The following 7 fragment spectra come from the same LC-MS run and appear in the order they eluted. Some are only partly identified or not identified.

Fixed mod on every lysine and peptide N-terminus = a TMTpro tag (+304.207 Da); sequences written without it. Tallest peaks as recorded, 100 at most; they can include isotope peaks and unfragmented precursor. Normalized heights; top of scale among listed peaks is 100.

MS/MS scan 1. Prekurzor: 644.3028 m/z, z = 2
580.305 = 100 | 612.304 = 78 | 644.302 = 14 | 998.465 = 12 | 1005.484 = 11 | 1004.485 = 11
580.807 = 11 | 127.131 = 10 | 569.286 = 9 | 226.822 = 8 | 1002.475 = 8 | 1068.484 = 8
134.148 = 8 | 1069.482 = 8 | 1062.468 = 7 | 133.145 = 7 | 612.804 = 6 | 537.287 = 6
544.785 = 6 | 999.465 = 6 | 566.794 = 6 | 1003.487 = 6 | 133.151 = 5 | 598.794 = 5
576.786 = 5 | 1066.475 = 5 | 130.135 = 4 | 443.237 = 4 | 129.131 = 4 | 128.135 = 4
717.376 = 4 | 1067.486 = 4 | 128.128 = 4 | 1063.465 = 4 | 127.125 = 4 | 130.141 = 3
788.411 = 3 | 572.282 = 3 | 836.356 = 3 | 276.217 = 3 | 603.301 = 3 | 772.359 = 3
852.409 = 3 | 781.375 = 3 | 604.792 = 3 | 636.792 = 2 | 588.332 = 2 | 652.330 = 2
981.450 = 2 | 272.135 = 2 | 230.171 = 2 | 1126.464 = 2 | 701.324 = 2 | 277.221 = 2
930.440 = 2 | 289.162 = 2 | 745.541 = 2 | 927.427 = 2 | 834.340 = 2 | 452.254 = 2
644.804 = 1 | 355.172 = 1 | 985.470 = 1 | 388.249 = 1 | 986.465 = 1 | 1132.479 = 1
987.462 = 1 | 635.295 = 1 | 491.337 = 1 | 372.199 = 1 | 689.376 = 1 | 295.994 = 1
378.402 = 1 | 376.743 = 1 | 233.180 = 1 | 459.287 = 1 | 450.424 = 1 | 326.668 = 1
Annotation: 289.162 [y(2) +NR] | 836.356 [y(7)] | 452.254 [b(1) +M[+15.9949]] | 652.330 [b(3) +AE] | 781.375 [b(4) +E] | 852.409 [b(5) +A] | 272.135 [y(2)-NH3] | 372.199 [y(3)-CH4SO] | 443.237 [y(4)-CH4SO] | 572.282 [y(5)-CH4SO] | 701.324 [y(6)-CH4SO] | 772.359 [y(7)-CH4SO] | 459.287 [b(2)-CH4SO] | 588.332 [b(3)-CH4SO] | 717.376 [b(4)-CH4SO] | 788.411 [b(5)-CH4SO] | 612.304 [precursor-CH4SO^2] | 635.295 [precursor-H2O^2] | 644.302 [precursor^2] | 127.125 [reporter] | 127.131 [reporter] | 128.128 [reporter] | 128.135 [reporter] | 129.131 [reporter] | 130.135 [reporter] | 130.141 [reporter] | 133.145 [reporter] | 133.151 [reporter] | 134.148 [reporter] | 612.804 [precursor-CH4SO^2 M+1] | 644.804 [precursor^2 M+1]
Plausible peptides: {"M[+15.9949]AEEAM[+15.9949]NR": "90%"}

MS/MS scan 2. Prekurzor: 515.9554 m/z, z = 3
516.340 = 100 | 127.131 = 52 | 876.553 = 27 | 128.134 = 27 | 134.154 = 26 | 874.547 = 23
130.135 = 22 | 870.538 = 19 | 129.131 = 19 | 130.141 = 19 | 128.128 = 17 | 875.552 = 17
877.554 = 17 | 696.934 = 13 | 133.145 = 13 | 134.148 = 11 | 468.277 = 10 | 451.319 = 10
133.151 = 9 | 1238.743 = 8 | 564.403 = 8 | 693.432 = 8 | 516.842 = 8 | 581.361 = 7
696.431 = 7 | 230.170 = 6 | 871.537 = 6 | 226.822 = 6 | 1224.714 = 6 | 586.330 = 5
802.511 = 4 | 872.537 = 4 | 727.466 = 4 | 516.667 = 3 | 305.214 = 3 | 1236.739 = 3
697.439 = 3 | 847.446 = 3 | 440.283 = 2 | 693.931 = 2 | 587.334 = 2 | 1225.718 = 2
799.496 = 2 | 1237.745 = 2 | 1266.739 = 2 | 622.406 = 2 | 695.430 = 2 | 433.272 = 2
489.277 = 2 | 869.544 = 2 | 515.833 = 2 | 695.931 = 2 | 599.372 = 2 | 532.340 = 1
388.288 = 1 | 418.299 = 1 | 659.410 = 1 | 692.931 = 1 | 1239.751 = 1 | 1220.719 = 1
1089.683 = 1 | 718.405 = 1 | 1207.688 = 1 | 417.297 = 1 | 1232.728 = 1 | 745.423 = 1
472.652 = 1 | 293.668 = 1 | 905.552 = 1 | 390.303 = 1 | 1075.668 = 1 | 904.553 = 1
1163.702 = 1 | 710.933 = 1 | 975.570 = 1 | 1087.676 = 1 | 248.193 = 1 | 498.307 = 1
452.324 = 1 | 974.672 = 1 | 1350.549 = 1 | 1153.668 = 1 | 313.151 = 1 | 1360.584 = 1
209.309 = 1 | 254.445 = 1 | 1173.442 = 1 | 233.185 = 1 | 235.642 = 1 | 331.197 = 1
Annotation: 489.277 [y(5)] | 586.330 [y(6) +P] | 293.668 [y(6)^2] | 433.272 [b(1) +Q] | 532.340 [b(2) +V] | 718.405 [b(4) +EG] | 847.446 [b(5) +E] | 305.214 [cleaved tag] | 127.131 [reporter] | 128.128 [reporter] | 128.134 [reporter] | 129.131 [reporter] | 130.135 [reporter] | 130.141 [reporter] | 133.145 [reporter] | 133.151 [reporter] | 134.148 [reporter] | 134.154 [reporter] | 587.334 [y(6) M+1]
Plausible peptides: {"QVEGELPGASVR": "90%"}

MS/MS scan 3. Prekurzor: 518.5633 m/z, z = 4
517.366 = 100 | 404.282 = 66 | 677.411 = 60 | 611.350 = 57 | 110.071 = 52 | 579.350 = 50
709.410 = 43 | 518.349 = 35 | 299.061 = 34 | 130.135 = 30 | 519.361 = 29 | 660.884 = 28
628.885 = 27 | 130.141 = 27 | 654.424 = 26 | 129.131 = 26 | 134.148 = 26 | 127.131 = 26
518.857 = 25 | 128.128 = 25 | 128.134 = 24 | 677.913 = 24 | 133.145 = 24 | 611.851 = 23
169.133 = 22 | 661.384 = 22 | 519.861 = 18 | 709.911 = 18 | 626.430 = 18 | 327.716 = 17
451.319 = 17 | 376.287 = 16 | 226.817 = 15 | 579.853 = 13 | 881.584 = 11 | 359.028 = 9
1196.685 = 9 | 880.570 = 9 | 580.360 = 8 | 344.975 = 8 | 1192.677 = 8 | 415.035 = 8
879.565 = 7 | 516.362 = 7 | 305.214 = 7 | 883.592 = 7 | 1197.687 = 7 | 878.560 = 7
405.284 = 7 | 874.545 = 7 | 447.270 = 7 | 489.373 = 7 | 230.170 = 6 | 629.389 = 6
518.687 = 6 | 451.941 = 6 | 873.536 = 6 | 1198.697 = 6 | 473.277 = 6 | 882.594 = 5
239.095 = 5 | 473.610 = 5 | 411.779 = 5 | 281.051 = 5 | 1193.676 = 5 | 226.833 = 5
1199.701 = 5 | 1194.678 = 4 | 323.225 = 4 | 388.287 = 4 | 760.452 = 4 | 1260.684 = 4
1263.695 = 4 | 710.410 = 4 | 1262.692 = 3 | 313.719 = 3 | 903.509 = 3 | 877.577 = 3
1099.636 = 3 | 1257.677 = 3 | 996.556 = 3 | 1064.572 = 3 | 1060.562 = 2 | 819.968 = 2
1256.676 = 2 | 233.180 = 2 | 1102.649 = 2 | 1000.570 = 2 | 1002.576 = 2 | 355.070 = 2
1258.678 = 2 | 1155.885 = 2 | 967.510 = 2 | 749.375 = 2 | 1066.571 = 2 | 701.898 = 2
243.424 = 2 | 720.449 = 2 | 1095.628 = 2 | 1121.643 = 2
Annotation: 451.319 [y(1) +K] | 611.350 [y(8)^2] | 660.884 [y(9)^2 +V] | 709.410 [y(10)^2 +P] | 473.277 [y(10)^3] | 404.282 [b(1) +V] | 654.424 [b(3) +LH] | 327.716 [b(3)^2] | 873.536 [y(5)-CH4SO] | 579.350 [y(8)-CH4SO^2] | 628.885 [y(9)-CH4SO^2] | 677.411 [y(10)-CH4SO^2] | 376.287 [a(1)] | 489.373 [a(2)] | 626.430 [a(3)] | 447.270 [internal LHPV] | 110.071 [immonium H] | 305.214 [cleaved tag] | 127.131 [reporter] | 128.128 [reporter] | 128.134 [reporter] | 129.131 [reporter] | 130.135 [reporter] | 130.141 [reporter] | 133.145 [reporter] | 134.148 [reporter] | 405.284 [b(1) M+1] | 473.610 [y(10)^3 M+1] | 579.853 [y(8)-CH4SO^2 M+1] | 580.360 [y(8)-CH4SO^2 M+2] | 611.851 [y(8)^2 M+1] | 629.389 [y(9)-CH4SO^2 M+1] | 661.384 [y(9)^2 M+1] | 677.913 [y(10)-CH4SO^2 M+1] | 709.911 [y(10)^2 M+1] | 710.410 [y(10)^2 M+2] | 874.545 [y(5)-CH4SO M+1]
Plausible peptides: {"VLHPVAGRPM[+15.9949]IEK": "95%"}

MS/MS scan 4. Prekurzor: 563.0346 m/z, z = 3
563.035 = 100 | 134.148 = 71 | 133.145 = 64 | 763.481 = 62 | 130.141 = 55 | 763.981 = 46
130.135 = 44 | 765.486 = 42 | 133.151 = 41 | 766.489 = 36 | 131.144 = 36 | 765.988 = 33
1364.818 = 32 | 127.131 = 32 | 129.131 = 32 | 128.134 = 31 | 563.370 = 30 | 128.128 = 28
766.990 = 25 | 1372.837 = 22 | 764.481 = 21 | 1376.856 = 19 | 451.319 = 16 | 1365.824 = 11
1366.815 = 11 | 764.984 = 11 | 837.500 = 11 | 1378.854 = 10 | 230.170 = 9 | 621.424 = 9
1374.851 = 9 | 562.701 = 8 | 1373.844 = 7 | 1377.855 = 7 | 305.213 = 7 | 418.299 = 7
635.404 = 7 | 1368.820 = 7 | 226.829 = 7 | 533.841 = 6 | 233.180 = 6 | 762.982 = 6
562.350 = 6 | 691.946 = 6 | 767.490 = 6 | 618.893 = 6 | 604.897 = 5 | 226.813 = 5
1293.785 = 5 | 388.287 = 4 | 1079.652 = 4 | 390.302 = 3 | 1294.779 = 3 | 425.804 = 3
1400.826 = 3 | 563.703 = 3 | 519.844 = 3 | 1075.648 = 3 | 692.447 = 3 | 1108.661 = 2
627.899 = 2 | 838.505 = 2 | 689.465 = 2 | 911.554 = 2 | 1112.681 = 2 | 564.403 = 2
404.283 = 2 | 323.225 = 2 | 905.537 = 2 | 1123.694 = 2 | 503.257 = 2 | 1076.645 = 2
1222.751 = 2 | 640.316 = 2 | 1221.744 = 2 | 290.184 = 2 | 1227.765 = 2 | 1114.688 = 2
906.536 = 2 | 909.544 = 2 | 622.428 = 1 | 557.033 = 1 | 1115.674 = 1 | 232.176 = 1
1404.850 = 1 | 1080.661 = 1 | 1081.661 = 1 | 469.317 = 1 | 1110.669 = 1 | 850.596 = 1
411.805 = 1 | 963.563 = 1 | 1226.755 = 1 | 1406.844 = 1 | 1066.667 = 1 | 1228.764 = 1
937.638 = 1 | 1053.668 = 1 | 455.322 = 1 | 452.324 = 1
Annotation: 451.319 [y(1) +K] | 621.424 [y(3) +GI] | 837.500 [y(5) +SE] | 635.404 [y(6)^2 +K] | 418.299 [b(1) +L] | 850.596 [b(2) +K] | 425.804 [b(2)^2] | 937.638 [b(3) +S] | 469.317 [b(3)^2] | 1066.667 [b(4) +E] | 533.841 [b(4)^2] | 1123.694 [b(5) +G] | 618.893 [b(6)^2 +I] | 390.302 [a(1)] | 557.033 [precursor-H2O^3] | 563.035 [precursor^3] | 305.213 [cleaved tag] | 127.131 [reporter] | 128.128 [reporter] | 128.134 [reporter] | 129.131 [reporter] | 130.135 [reporter] | 130.141 [reporter] | 131.144 [reporter] | 133.145 [reporter] | 133.151 [reporter] | 134.148 [reporter] | 452.324 [y(1) M+1] | 563.370 [precursor^3 M+1] | 563.703 [precursor^3 M+2] | 622.428 [y(3) M+1] | 838.505 [y(5) M+1]
Plausible peptides: {"LKSEGIK": "98%"}

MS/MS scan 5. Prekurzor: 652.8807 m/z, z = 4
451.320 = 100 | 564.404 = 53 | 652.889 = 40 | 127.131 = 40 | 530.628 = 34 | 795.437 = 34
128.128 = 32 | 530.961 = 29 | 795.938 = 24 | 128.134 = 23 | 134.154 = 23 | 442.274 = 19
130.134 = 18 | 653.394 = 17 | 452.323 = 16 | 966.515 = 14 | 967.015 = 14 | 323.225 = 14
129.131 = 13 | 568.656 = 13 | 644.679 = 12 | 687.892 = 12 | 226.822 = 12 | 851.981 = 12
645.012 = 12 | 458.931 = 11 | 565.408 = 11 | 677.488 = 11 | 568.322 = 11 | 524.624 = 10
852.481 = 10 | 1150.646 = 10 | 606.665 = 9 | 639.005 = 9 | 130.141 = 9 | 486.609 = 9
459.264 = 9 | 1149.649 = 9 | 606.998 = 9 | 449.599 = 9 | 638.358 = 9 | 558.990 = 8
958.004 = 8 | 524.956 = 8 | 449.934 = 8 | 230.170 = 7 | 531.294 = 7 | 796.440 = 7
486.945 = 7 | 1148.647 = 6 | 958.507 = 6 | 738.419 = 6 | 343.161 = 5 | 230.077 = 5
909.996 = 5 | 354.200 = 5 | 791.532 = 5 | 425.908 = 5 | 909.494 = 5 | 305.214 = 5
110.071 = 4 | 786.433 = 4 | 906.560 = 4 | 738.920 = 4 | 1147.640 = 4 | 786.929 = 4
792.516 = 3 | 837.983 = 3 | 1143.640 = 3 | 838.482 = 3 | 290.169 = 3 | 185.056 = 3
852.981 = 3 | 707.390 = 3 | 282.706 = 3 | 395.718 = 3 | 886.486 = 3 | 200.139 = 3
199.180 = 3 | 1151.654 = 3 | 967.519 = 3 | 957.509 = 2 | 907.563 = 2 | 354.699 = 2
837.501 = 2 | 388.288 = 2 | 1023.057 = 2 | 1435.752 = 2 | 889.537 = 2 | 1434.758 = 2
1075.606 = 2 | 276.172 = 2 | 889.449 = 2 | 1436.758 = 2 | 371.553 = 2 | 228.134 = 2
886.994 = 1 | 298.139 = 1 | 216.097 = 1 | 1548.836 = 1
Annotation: no ion series assigned
Plausible peptides: unidentified

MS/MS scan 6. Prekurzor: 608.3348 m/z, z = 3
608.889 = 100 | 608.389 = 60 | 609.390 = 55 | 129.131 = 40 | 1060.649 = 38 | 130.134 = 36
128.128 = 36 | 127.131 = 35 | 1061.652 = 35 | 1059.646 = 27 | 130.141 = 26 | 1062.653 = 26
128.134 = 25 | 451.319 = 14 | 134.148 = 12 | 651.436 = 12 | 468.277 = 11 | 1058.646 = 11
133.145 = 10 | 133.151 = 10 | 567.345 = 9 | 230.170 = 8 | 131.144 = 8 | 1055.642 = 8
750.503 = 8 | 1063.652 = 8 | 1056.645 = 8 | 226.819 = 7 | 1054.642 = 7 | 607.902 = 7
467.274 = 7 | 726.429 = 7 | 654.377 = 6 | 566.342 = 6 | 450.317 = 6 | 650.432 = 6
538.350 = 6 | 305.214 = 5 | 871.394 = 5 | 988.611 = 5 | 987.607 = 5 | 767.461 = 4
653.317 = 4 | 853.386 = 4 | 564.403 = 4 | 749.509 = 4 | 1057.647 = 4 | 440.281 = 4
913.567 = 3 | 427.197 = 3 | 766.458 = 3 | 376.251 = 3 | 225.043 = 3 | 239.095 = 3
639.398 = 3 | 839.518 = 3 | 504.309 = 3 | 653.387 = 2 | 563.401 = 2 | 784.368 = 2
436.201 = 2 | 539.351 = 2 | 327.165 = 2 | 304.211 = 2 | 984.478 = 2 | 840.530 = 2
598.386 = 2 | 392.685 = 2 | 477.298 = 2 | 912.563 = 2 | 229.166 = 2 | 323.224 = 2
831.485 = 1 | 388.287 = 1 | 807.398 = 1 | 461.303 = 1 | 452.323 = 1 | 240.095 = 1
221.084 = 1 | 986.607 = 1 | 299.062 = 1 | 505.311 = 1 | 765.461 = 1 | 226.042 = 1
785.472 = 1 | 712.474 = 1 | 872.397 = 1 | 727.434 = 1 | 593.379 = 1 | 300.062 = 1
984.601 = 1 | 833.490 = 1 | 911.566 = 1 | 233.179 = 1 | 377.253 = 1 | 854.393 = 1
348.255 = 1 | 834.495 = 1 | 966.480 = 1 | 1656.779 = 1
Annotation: 451.319 [y(1) +K] | 538.350 [y(2) +S] | 639.398 [y(3) +T] | 726.429 [y(4) +S] | 839.518 [y(5) +I] | 653.317 [b(4)] | 784.368 [b(5) +M] | 871.394 [b(6) +S] | 984.478 [b(7) +I] | 807.398 [b(6)-CH4SO] | 853.386 [b(6)-H2O] | 305.214 [cleaved tag] | 127.131 [reporter] | 128.128 [reporter] | 128.134 [reporter] | 129.131 [reporter] | 130.134 [reporter] | 130.141 [reporter] | 131.144 [reporter] | 133.145 [reporter] | 133.151 [reporter] | 134.148 [reporter] | 452.323 [y(1) M+1] | 539.351 [y(2) M+1] | 727.434 [y(4) M+1] | 854.393 [b(6)-H2O M+1] | 872.397 [b(6) M+1]
Plausible peptides: {"SGM[+15.9949]GMSIISTSK": "98%"}

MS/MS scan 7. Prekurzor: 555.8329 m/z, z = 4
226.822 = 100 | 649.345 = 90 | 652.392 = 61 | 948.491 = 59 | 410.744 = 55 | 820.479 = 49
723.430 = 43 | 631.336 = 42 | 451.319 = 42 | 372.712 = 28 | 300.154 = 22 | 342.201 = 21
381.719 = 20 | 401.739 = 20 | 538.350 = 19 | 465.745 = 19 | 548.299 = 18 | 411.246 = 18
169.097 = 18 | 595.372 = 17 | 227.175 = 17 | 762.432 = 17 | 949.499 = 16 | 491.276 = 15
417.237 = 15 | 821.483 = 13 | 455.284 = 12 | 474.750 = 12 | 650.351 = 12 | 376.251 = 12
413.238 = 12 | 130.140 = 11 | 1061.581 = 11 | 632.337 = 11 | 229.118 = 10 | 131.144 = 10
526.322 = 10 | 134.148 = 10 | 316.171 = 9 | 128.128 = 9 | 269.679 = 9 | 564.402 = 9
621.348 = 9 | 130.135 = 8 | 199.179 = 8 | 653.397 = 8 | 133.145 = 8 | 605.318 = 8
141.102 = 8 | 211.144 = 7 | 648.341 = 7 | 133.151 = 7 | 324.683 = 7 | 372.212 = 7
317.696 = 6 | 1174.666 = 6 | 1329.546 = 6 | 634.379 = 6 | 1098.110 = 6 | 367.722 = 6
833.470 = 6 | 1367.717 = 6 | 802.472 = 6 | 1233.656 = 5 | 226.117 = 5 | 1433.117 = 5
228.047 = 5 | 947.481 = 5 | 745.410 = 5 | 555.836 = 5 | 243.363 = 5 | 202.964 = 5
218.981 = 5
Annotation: 451.319 [y(1) +K] | 538.350 [y(2) +S] | 269.679 [y(2)^2] | 595.372 [y(3) +G] | 652.392 [y(4) +G] | 723.430 [y(5) +A] | 820.479 [y(6) +P] | 410.744 [y(6)^2] | 376.251 [b(1) +A] | 491.276 [b(2) +D] | 548.299 [b(3) +G] | 649.345 [b(4) +T] | 762.432 [b(5) +L] | 833.470 [b(6) +A] | 948.491 [b(7) +D] | 1061.581 [b(8) +L] | 1174.666 [b(9) +L] | 634.379 [y(4)-H2O] | 317.696 [y(4)-H2O^2] | 802.472 [y(6)-H2O] | 401.739 [y(6)-H2O^2] | 631.336 [b(4)-H2O] | 621.348 [a(4)] | 141.102 [internal PA-CO] | 169.097 [internal PA] | 199.179 [internal LL-CO] | 211.144 [internal LP] | 226.117 [internal PAG] | 227.175 [internal LL] | 229.118 [internal DL] | 300.154 [internal LAD] | 342.201 [internal DLL] | 413.238 [internal LADL] | 455.284 [internal DLLI] | 128.128 [reporter] | 130.135 [reporter] | 130.140 [reporter] | 131.144 [reporter] | 133.145 [reporter] | 133.151 [reporter] | 134.148 [reporter] | 411.246 [y(6)^2 M+1] | 632.337 [b(4)-H2O M+1] | 650.351 [b(4) M+1] | 653.397 [y(4) M+1] | 821.483 [y(6) M+1] | 949.499 [b(7) M+1]
Plausible peptides: {"ADGTLADLLILPAGGSK": "99%"}

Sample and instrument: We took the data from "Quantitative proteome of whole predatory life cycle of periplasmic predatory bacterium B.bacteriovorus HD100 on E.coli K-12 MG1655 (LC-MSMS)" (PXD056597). In terms of species, the sample is from Bdellovibrio bacteriovorus HD100. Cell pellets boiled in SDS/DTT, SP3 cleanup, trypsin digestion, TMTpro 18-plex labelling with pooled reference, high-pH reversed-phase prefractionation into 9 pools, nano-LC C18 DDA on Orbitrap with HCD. Experimental condition: strain: HD100 and K-12 MG1655; material: cell pellet; genotype: wild type; medium: Ca/HEPES buffer. Cleavage enzyme: trypsin. Spectra from Orbitrap Fusion Lumos.